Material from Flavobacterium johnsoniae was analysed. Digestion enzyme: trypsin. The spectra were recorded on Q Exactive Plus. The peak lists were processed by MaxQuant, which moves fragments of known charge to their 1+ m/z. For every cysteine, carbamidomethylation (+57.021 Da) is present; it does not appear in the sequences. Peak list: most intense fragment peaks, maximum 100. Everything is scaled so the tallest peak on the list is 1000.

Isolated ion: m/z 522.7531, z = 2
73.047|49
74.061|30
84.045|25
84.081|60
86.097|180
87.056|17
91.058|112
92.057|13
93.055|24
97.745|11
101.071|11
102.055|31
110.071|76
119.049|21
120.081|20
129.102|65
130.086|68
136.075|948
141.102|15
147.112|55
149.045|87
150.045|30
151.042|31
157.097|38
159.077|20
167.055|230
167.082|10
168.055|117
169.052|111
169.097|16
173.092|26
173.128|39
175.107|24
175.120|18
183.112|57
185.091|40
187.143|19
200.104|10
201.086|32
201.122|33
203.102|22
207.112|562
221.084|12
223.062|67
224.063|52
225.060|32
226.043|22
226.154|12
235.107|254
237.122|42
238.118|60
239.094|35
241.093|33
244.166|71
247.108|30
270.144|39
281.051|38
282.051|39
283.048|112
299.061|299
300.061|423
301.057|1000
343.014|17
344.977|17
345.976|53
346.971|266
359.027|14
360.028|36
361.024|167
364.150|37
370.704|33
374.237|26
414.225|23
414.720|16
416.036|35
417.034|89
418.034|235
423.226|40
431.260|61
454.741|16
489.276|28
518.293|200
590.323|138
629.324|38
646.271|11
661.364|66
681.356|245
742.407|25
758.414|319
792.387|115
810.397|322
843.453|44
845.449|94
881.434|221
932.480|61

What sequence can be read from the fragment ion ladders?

The neutral mass of the precursor (m/z 522.7531, 2+) is 1043.492 Da.

y series read C-terminus first; origin at water plus a proton (19.018):
y1 147.112: +128.094 = K
y3 374.237: +227.125 = maybe A + R, or L/I + N, or Q + V; order not shown
y4 431.260: +57.023 = G
y5 518.293: +87.033 = S
y6 681.356: +163.063 = Y
y7 810.397: +129.041 = E
y8 881.434: +71.037 = A
Going from the last y ion to the whole peptide (MH+): 163.06 = Y

b ladder from the N-terminus, baseline proton = 1.007:
b2 235.107: +234.100 = maybe A + Y, or F + S, or H + P; order not shown
b3 364.150: +129.043 = E

Partial sequence: YAEYSG(227.125 Da)K.

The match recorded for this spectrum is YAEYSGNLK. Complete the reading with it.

NL weighs 227.127, for the gap of 227.125.
Whole peptide: calculated 1043.492 Da, measured 1043.492.

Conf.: confident
Peak labels: 147.112 = y1; 374.237 = y3; 431.260 = y4; 518.293 = y5; 681.356 = y6; 810.397 = y7; 881.434 = y8; 235.107 = b2; 364.150 = b3; 129.102 = y1-H2O; 130.086 = y1-NH3; 792.387 = y7-H2O; 207.112 = a2; 84.045 = immonium E-H2O; 84.081 = immonium K-NH3; 86.097 = immonium L/I; 87.056 = immonium N; 102.055 = immonium E; 136.075 = immonium Y